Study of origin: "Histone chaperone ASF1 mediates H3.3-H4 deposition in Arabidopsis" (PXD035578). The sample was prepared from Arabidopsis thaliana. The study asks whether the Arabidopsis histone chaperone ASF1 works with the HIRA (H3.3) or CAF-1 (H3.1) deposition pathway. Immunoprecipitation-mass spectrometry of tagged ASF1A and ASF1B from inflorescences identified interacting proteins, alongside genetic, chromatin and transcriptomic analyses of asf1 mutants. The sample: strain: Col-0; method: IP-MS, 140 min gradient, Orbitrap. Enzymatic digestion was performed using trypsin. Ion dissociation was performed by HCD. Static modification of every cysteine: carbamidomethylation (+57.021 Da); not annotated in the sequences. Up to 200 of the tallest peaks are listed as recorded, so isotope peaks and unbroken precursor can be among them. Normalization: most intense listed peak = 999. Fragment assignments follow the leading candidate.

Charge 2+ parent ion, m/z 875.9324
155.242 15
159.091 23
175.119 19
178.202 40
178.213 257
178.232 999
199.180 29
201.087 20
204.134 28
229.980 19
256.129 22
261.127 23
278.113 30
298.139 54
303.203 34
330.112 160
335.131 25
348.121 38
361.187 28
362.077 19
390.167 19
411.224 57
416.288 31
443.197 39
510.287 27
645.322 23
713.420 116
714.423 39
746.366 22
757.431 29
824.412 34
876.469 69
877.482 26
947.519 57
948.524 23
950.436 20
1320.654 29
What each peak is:
y2 204.134
y3 303.203
y4 416.288
y7 713.420
y9 947.519
b2 201.087
b3 348.121
b3-H2O 330.112
b4-H2O 443.197
internal-PAE 298.139
internal-M(+15.99)LE 390.167
internal-PAEI 411.224
y7 M+1 714.423
y9 M+1 948.524
Proposed peptides:
- EAM(+15.99)LEDVAYPAEIVGK (confidence 0.90)
Formula: C77H123N17O27S; Calculated monoisotopic mass: 1749.8495 Da; Intensity explained: 28%; Backbone bonds with an ion: 7 of 15; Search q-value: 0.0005; Protein: Small ribosomal subunit protein eS7y (RPS7B, Q9M885); Taxon: Arabidopsis thaliana; Measured neutral mass: 1749.850 Da; Stretches of unproven order: E1-A2, L4-V7, A8-Y9, P10-E12, G15-K16